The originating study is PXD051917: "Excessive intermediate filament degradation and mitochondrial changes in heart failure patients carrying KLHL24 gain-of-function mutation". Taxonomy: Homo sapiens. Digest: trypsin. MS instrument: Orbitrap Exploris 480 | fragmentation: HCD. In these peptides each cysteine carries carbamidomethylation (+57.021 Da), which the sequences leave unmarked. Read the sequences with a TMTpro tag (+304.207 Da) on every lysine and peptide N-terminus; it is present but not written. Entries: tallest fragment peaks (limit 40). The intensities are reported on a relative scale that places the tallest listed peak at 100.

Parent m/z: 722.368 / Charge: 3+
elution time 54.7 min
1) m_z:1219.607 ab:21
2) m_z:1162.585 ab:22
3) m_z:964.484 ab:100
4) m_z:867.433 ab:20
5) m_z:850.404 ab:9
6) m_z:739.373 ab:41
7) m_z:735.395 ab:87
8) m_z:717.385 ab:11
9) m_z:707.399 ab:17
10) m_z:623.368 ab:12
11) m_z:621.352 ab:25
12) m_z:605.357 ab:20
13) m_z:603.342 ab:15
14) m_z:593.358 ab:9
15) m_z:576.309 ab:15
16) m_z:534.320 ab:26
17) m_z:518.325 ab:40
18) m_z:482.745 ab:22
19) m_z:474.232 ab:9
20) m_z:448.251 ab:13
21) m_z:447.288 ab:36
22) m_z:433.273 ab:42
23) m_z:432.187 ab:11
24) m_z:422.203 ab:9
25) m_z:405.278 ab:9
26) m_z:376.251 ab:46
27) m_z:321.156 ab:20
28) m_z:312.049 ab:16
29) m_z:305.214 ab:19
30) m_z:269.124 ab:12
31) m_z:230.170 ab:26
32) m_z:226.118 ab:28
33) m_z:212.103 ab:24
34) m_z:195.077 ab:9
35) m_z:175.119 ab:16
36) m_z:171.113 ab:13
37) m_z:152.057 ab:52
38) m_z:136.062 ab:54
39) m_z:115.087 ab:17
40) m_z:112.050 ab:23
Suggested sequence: QTSNPNGPTPQYQTTAR
Match confidence: confident
Theoretical neutral mass: 2164.0833 Da
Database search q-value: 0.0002
Organism: Homo sapiens
Residues the ladder does not order: P5-N6, P8-T9, T14-A16
Peak identities:
y1: 175.119
internal NP: 212.103
internal PQ: 226.118
internal PNG: 269.124
cleaved tag: 305.214
a1: 405.278
b1: 433.273
y4: 448.251
y8-NH3++: 474.232
y8++: 482.745
b2: 534.320
y5: 576.309
a3: 593.358
b3-H2O: 603.342
b3: 621.352
a4: 707.399
b4-H2O: 717.385
b4: 735.395
y6: 739.373
y7-NH3: 850.404
y7: 867.433
y8: 964.484
y10: 1162.585
y11: 1219.607